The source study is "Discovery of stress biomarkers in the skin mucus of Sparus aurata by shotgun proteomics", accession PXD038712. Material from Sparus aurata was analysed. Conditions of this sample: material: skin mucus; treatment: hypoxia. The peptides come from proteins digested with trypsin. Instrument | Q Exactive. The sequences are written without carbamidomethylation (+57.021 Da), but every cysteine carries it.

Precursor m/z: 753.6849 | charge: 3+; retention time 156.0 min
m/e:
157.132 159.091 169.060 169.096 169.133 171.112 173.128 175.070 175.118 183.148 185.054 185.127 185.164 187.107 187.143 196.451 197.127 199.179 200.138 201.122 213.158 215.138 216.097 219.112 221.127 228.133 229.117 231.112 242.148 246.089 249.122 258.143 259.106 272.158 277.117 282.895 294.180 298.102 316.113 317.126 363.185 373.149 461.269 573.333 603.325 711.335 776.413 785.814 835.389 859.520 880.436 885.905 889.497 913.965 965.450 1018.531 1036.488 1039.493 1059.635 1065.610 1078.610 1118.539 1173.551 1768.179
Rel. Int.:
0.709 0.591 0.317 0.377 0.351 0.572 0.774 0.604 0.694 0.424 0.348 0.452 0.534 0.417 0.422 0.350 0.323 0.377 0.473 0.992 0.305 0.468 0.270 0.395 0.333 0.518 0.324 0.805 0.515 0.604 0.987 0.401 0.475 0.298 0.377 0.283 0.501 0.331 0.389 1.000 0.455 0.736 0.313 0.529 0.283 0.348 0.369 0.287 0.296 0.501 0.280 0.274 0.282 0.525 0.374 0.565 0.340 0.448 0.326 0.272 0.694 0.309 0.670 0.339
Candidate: DSDDPLAHIHFMAEGEVTFK (confidence 60%); other (confidence 40%)
Observed mass: 2258.033 Da
Matched peaks: {"y2": 294.180, "y8": 880.436, "y16^2": 913.965, "b2-H2O": 185.054, "a2": 175.070}